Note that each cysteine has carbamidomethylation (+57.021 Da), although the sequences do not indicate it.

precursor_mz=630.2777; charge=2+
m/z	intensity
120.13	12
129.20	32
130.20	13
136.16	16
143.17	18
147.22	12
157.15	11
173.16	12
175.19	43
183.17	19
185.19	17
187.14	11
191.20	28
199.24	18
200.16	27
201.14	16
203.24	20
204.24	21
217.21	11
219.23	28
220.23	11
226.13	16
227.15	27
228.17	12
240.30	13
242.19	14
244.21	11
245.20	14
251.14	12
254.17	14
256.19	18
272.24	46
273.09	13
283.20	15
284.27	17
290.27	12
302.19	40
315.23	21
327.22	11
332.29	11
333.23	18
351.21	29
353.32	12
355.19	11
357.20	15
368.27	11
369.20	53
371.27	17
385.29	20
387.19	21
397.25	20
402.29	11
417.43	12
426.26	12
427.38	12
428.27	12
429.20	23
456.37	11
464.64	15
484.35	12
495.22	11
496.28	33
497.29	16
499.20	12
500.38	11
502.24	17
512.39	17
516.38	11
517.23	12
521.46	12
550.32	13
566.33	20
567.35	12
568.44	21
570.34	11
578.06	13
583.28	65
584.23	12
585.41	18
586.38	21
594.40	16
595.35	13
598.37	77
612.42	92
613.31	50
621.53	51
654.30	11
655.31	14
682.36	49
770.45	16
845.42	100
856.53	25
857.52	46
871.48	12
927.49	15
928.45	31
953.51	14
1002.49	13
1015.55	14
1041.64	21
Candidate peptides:
  EDGIYVSM(diox)EGK, 90%
PTMs: dioxidation on M8
Chemical formula: C52H82N12O22S
Intensity explained: 28%
Bond coverage: 9 of 10
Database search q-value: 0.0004
Measured neutral mass: 1258.541 Da
Order not shown by the fragments: E1-D2
Peaks accounted for:
* 147.22 = y(1)
* 204.24 = y(2)
* 333.23 = y(3)
* 496.28 = y(4)
* 583.28 = y(5)
* 682.36 = y(6)
* 845.42 = y(7)
* 1015.55 = y(9)
* 245.20 = b(2)
* 302.19 = b(3)
* 927.49 = b(8)
* 129.20 = y(1)-18
* 187.14 = y(2)-17
* 315.23 = y(3)-18
* 227.15 = b(2)-18
* 397.25 = b(4)-18
* 217.21 = a(2)
* 387.19 = a(4)
* 621.53 = precursor-18^2
* 136.16 = Y immonium
* 584.23 = y(5)+i

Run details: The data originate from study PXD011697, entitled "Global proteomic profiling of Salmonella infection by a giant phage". Sample: Salmonella phage SPN3US. Recorded for this sample: material: cells; medium: M9CA medium with glucose. Enzymatic digestion was performed using trypsin. Instrument used: Orbitrap Fusion Lumos. The fragment scans are low resolution (about ±0.5 m/z).